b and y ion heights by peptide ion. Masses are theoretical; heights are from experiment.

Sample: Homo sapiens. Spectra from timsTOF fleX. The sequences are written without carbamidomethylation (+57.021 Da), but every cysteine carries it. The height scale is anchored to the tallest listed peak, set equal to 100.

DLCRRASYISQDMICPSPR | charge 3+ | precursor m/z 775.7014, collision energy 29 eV
777.358|47 <y13²⁺>;
890.927|83 <y15²⁺>;
968.978|100 <y16²⁺>;
1027.466|80 <b17²⁺>;
1048.993|94 <y17²⁺>

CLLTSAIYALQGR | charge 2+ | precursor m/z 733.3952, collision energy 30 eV
232.140|67 <y2>;
274.122|65 <b2>;
360.199|50 <y3>;
387.206|61 <b3>;
473.283|49 <y4>;
488.254|45 <b4>;
544.320|100 <y5>;
646.323|71 <b6>;
707.383|70 <y6>;
759.407|51 <b7>;
820.468|52 <y7>;
891.505|53 <y8>;
922.470|46 <b8>;
978.537|29 <y9>;
1079.584|81 <y10>;
1106.591|35 <b10>;
1192.668|46 <y11>

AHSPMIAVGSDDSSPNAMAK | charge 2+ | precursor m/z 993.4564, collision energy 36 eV
524.229|52 <b5>;
631.323|100 <y6>;
708.350|58 <b7>;
807.418|46 <b8>;
864.440|46 <b9>;
920.414|70 <y9>;
1122.473|42 <y11>;
1179.495|75 <y12>;
1349.600|27 <y14>

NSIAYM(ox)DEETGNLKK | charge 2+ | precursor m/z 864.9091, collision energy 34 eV
502.335|100 <y4>;
559.356|47 <y5>;
660.404|79 <y6>;
1069.414|65 <b9>;
1414.652|25 <y12>

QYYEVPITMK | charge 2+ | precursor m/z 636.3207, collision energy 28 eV
584.235|72 <b4>;
589.338|88 <y5>;
688.406|78 <y6>;
817.449|55 <y7>;
980.512|100 <y8>;
994.488|76 <b8>

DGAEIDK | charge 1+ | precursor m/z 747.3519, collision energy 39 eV
244.093|60 <b3>;
262.140|100 <y2>;
373.135|75 <b4>;
375.224|35 <y3>;
486.219|77 <b5>;
601.246|23 <b6>

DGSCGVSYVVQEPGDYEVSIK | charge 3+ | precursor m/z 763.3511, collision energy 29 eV
260.088|31 <b3>;
347.229|20 <y3>;
477.140|27 <b5>;
504.256|100 <y9²⁺>;
568.777|17 <y10²⁺>;
575.340|13 <y5>;
576.208|33 <b6>;
632.806|36 <y11²⁺>;
663.240|15 <b7>;
682.341|24 <y12²⁺>;
731.875|24 <y13²⁺>;
738.403|17 <y6>;
826.304|19 <b8>;
853.430|19 <y7>;
856.923|31 <y15²⁺>;
910.452|18 <y8>;
925.372|42 <b9>;
934.967|16 <y17²⁺>;
1007.504|42 <y9>;
1014.983|7 <y18²⁺>;
1024.440|14 <b10>;
1136.547|6 <y10>;
1152.499|20 <b11>;
1264.606|15 <y11>;
1281.542|5 <b12>

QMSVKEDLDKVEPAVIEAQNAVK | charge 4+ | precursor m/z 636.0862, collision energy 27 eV
431.261|100 <y4>;
436.745|36 <y8²⁺>;
559.320|44 <y5>;
587.792|83 <b10²⁺>;
630.357|56 <y6>;
637.326|78 <b11²⁺>;
759.400|75 <y7>;
785.893|67 <b14²⁺>;
835.427|65 <b15²⁺>;
862.483|8 <y16²⁺>;
872.484|68 <y8>;
891.969|47 <b16²⁺>;
956.490|45 <b17²⁺>;
971.552|17 <y9>;
992.009|81 <b18²⁺>

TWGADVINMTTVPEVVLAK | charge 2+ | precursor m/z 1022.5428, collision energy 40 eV
331.234|81 <y3>;
531.220|68 <b5>;
630.288|59 <b6>;
743.372|100 <b7>;
755.466|72 <y7>;
857.415|26 <b8>;
955.582|48 <y9>;
988.456|42 <b9>;
1056.630|40 <y10>;
1089.503|87 <b10>;
1187.670|48 <y11>;
1289.620|42 <b12>;
1301.713|55 <y12>;
1414.797|38 <y13>;
1513.866|30 <y14>;
1628.893|82 <y15>

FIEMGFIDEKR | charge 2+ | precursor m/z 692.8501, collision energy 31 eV
521.243|50 <b4>;
547.283|59 <y4>;
660.367|98 <y5>;
807.436|52 <y6>;
864.457|100 <y7>;
995.498|39 <y8>;
1124.541|31 <y9>